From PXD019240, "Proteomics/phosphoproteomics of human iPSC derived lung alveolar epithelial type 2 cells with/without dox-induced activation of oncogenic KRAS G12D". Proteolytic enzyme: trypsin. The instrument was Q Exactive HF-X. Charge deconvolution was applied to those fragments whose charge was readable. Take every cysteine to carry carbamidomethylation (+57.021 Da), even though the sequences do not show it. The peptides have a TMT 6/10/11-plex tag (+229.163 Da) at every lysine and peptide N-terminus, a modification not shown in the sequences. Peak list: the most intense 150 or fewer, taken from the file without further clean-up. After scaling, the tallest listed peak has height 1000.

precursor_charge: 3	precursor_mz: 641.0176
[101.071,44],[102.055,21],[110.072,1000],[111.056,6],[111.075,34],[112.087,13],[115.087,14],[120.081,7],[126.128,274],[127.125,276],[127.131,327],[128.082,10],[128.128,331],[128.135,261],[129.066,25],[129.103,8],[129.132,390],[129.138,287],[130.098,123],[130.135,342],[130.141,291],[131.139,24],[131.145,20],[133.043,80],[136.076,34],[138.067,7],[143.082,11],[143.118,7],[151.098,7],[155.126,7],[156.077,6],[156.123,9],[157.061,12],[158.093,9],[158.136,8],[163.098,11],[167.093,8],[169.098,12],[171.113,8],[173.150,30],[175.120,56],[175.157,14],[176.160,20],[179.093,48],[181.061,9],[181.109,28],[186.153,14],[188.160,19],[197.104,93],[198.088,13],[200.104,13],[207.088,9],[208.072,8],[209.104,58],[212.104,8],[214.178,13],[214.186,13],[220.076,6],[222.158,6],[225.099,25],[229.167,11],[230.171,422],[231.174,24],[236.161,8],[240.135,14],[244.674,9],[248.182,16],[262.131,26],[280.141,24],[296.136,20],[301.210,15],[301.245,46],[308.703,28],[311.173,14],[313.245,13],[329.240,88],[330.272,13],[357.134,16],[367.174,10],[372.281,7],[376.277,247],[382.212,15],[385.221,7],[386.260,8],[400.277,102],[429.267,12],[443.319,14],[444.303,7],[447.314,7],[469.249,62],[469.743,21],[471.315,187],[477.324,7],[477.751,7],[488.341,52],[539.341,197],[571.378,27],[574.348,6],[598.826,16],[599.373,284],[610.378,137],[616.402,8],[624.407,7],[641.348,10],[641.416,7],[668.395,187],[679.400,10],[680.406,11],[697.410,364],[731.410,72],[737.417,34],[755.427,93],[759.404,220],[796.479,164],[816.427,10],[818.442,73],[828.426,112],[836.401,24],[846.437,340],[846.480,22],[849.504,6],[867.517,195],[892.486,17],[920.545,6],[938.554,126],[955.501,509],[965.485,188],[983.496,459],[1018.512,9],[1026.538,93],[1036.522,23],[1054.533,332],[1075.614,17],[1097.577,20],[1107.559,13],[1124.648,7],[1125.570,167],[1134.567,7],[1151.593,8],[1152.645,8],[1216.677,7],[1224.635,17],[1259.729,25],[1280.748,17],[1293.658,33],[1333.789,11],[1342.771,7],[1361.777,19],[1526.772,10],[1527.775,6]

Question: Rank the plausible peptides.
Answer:
1. VAAQCSHAAVSAYK	0.99

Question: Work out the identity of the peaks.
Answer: 376.277: y1; 539.341: y2; 610.378: y3; 697.410: y4; 796.479: y5; 867.517: y6; 938.554: y7; 1075.614: y8; 329.240: b1; 400.277: b2; 471.315: b3; 599.373: b4; 759.404: b5; 846.437: b6; 983.496: b7; 1054.533: b8; 1125.570: b9; 1224.635: b10; 679.400: y4-H2O; 849.504: y6-H2O; 920.545: y7-H2O; 828.426: b6-H2O; 965.485: b7-H2O; 1036.522: b8-H2O; 1107.559: b9-H2O; 1293.658: b11-H2O; 301.245: a1; 372.281: a2; 443.319: a3; 571.378: a4; 731.410: a5; 818.442: a6; 955.501: a7; 1026.538: a8; 1097.577: a9; 115.087: internal AA-CO; 143.082: internal AA; 143.118: internal AV-CO; 171.113: internal AV; 181.109: internal HA-CO; 197.104: internal SH-CO; 200.104: internal AQ; 207.088: internal SH-H2O; 209.104: internal HA; 225.099: internal SH; 280.141: internal HAA; 296.136: internal SHA; 367.174: internal SHAA; 101.071: immonium Q; 110.072: immonium H; 133.043: immonium C(cam); 136.076: immonium Y; 230.171: whole tag; 126.128: reporter; 127.125: reporter; 127.131: reporter; 128.128: reporter; 128.135: reporter; 129.132: reporter; 129.138: reporter; 130.135: reporter; 130.141: reporter; 131.139: reporter; 131.145: reporter; 111.075: immonium H isotope; 231.174: whole tag isotope

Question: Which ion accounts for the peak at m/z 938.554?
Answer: Peak at m/z 938.554, assigned y7: the last 7 residues (AAVSAYK), charge 1+.

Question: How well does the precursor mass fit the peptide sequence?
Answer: The deviation from the calculated m/z of 641.0170 is +0.9 ppm.

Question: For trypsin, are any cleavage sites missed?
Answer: No missed sites.

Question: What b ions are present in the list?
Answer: b1, b2, b3, b4, b5, b6, b7, b8, b9 and b10.